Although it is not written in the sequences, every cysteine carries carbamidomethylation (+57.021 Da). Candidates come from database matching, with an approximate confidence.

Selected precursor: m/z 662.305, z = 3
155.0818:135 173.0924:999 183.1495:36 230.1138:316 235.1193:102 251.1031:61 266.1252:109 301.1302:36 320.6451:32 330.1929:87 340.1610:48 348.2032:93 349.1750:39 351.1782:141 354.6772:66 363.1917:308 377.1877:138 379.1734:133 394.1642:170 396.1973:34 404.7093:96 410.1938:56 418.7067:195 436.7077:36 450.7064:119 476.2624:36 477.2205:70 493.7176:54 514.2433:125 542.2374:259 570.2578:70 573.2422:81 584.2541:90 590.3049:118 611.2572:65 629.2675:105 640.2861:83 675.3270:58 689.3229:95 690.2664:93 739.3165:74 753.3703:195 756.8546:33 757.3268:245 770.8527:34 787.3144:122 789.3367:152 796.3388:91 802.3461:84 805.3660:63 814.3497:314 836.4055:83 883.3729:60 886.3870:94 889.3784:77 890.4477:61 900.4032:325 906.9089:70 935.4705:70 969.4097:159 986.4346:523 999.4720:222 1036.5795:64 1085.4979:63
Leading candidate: LPHQNYM[Oxidation]VPSGHYSQGPG (0.99)
Theoretical neutral mass: 1983.8897 Da; Bonds covered: 12 of 17; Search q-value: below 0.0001; Organism: Mus musculus
Assigned peaks: 155.0818 y2-18, 173.0924 y2, 183.1495 a2, 230.1138 y3, 235.1193 PH internal, 251.1031 YS internal, 266.1252 HQ internal, 301.1302 HY internal, 330.1929 b3-18, 340.1610 y4-18, 348.2032 b3, 377.1877 b6(2+), 379.1734 PSGH internal, 450.7064 b7(2+), 476.2624 b4, 477.2205 PHQN internal, 493.7176 y10(2+), 542.2374 PSGHY internal, 590.3049 b5, 629.2675 PSGHYS internal, 640.2861 PHQNY internal, 689.3229 b12(2+), 753.3703 b6, 770.8527 b13(2+), 787.3144 PHQNYM[Oxidation] internal, 802.3461 y8, 805.3660 b14-18(2+), 836.4055 b7-64, 883.3729 b7-17, 889.3784 y9, 900.4032 b7, 906.9089 b16(2+), 935.4705 b8-64, 969.4097 y10-17, 986.4346 y10, 999.4720 b8, 1085.4979 y11

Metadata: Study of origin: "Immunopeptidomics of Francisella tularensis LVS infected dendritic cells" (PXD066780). Digestion enzyme: none used. The instrument in this experiment was Q Exactive.